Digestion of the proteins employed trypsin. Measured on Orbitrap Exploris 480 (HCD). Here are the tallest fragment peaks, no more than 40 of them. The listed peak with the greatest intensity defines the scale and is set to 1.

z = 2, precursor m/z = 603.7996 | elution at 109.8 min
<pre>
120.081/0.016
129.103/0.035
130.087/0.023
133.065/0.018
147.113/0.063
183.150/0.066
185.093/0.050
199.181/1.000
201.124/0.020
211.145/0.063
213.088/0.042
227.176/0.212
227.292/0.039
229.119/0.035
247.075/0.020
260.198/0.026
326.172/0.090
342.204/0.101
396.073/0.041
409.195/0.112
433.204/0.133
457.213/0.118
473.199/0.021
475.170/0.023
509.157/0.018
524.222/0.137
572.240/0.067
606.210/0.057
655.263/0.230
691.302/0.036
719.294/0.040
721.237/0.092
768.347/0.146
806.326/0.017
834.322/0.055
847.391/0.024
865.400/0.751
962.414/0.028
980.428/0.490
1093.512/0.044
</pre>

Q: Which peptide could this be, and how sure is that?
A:
1) LIDPLMDC[+45.9877]LK	99%

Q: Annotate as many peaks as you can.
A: 129.103 y1-H2O, 130.087 y1-NH3, 147.113 y1, 183.150 PL-CO internal, 185.093 DP-CO internal, 199.181 a2, 201.124 ID-CO internal, 211.145 PL internal, 213.088 DP internal, 227.176 b2, 229.119 ID internal, 247.075 MD internal, 260.198 y2, 326.172 IDP internal, 342.204 b3, 396.073 MDC[+45.9877] internal, 409.195 y3, 433.204 y7++, 457.213 DPLM internal, 509.157 LMDC[+45.9877] internal, 524.222 y4, 606.210 PLMDC[+45.9877] internal, 655.263 y5, 719.294 PLMDC[+45.9877]L internal, 768.347 y6, 847.391 y7-H2O, 865.400 y7, 962.414 y8-H2O, 980.428 y8, 1093.512 y9

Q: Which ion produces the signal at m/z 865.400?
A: What appears at m/z 865.400 is y7, namely the last 7 residues (PLMDCLK), charge 1+.